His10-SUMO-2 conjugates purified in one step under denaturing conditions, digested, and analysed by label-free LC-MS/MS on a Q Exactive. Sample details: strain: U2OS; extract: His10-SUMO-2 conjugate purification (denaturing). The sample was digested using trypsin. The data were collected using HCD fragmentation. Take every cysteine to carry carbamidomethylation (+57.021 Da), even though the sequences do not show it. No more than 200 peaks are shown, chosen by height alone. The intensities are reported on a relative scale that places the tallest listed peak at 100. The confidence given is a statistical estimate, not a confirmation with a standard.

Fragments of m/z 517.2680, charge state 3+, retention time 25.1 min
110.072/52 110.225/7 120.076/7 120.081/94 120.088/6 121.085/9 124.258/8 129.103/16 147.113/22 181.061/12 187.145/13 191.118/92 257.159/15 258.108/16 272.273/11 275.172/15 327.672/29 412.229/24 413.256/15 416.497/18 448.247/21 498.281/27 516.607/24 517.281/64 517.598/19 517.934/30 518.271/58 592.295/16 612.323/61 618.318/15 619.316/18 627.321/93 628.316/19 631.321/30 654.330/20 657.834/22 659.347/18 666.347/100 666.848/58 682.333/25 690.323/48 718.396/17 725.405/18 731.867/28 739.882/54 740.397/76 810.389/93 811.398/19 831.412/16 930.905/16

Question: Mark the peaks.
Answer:
- 147.113: y1 +K
- 275.172: y2 +Q
- 412.229: y3 +H
- 627.321: y5 +SQ
- 740.397: y6 +L
- 666.347: y11^2
- 739.882: y12^2 +F
- 682.333: b6
- 810.389: b7 +Q
- 129.103: y1-H2O
- 257.159: y2-H2O
- 657.834: y11-NH3^2
- 191.118: a2
- 110.072: immonium H
- 120.081: immonium F
- 121.085: immonium F 13C
- 666.848: y11^2 13C
- 811.398: b7 13C

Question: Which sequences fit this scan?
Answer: {"AFSRGYQLSQHQK": "almost certain, 99%"}